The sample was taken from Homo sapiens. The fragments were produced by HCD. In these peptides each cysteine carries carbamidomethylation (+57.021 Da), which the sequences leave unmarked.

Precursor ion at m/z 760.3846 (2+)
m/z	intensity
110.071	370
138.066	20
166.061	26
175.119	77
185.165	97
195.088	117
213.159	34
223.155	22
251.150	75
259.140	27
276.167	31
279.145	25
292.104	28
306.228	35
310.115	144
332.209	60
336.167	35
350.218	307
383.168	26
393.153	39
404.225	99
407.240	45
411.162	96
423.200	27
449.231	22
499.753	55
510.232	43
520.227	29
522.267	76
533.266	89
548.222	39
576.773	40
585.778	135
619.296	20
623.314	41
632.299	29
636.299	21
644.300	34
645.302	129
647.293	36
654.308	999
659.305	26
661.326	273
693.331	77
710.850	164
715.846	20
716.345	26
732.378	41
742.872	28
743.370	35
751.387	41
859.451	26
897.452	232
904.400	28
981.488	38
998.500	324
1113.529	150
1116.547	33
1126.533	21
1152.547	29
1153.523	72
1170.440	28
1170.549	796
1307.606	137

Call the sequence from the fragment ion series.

The precursor ion (m/z 760.3846, charge 2+) has a neutral mass of 1518.755 Da.

y-ion ladder, read starting at the C-terminus, from H2O plus a proton (19.018):
y1 175.119: +156.101 = R
y2 276.167: +101.048 = T
y3 404.225: +128.058 = Q
y4 533.266: +129.041 = E
y5 661.326: +128.060 = Q
y7 897.452: +236.126 = tentatively H + V, order unknown
y8 998.500: +101.048 = T
y9 1113.529: +115.029 = D
y10 1170.549: +57.020 = G
y11 1307.606: +137.057 = H
The whole peptide (MH+) lies 212.16 above the last y ion, matching tentatively L/I + V, order unknown

b series (read from the N-terminus; start 1.007, a proton):
b2 213.159: +212.152 = tentatively L/I + V, order unknown
b3 350.218: +137.059 = H
b4 407.240: +57.022 = G
b5 522.267: +115.027 = D
b6 623.314: +101.047 = T
b? 1116.547: +493.233 = a stretch of undetermined residues
Last b ion to MH+ minus water: 385.20 = a stretch of undetermined residues

Reading, N- to C-terminus: [gap 212.152]HGDT[gap 236.126]QEQTR (unresolved stretches are given as masses).

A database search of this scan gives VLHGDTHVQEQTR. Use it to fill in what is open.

Gap 212.152 -> VL (212.152)
Gap 236.126 -> HV (236.127)
Calculated mass 1518.754 Da; observed 1518.755 Da.

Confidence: confident, 99%
Peak identities: y1+ = 175.119, y2+ = 276.167, y3+ = 404.225, y4+ = 533.266, y5+ = 661.326, y7+ = 897.452, y7++ = 449.231, y8+ = 998.500, y8++ = 499.753, y9+ = 1113.529, y10+ = 1170.549, y10++ = 585.778, y11+ = 1307.606, y11++ = 654.308, y12++ = 710.850, b2+ = 213.159, b3+ = 350.218, b4+ = 407.240, b5+ = 522.267, b6+ = 623.314, b10+ = 1116.547, y2-NH3+ = 259.140, y5-NH3+ = 644.300, y6-NH3+ = 743.370, y10-H2O+ = 1152.547, y10-NH3+ = 1153.523, y10-H2O++ = 576.773, y11-H2O++ = 645.302, b3-H2O+ = 332.209, a2+ = 185.165, HG internal = 195.088, LH-CO internal = 223.155, LH internal = 251.150, HGD internal = 310.115, HGDT internal = 411.162, LHGD internal = 423.200, H immonium = 110.071